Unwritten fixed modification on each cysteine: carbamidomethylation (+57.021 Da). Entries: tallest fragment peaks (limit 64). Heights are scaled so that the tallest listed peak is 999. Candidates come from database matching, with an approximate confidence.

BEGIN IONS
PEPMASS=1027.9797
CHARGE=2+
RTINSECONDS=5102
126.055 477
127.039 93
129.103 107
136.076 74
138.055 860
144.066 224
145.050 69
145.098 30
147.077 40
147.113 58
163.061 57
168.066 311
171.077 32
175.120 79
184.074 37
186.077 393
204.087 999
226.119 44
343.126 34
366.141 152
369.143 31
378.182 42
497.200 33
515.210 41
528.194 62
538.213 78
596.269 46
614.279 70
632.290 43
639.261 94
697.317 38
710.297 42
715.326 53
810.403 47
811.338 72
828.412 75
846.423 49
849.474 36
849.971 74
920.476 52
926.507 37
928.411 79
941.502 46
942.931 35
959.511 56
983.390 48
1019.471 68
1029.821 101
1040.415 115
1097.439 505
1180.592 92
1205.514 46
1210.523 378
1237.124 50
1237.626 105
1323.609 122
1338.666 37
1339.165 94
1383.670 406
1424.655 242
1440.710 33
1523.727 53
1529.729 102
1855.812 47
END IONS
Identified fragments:
y1 147.113
y3 378.182
y4 538.213
y5 639.261
y6 710.297
y9 983.390
y10 1040.415
y11 1097.439
y12 1210.523
y13 1323.609
y14 1424.655
y15 1523.727
y1-H2O 129.103
b6-NH3 515.210
b7-NH3 614.279
b8-NH3 715.326
b9-NH3 828.412
b10-NH3 941.502
a2 145.098
precursor-NH3 2+ 1019.471
Sequence: ATSNGTVTIIGGGDTATCCAK
Posterior probability: 99%
Formula: C81H139N25O33S2
Mass error: +1.9 ppm
Bond coverage: 12 of 20
Measured neutral mass: 2053.945 Da

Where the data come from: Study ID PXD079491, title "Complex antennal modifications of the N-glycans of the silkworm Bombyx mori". The sample material stems from Bombyx mori. Conditions of this sample: extract: HILIC glycopeptide enrichment, trypsin in-solution digest. Proteins were proteolysed with trypsin. Which instrument and fragmentation? Q Exactive HF and HCD.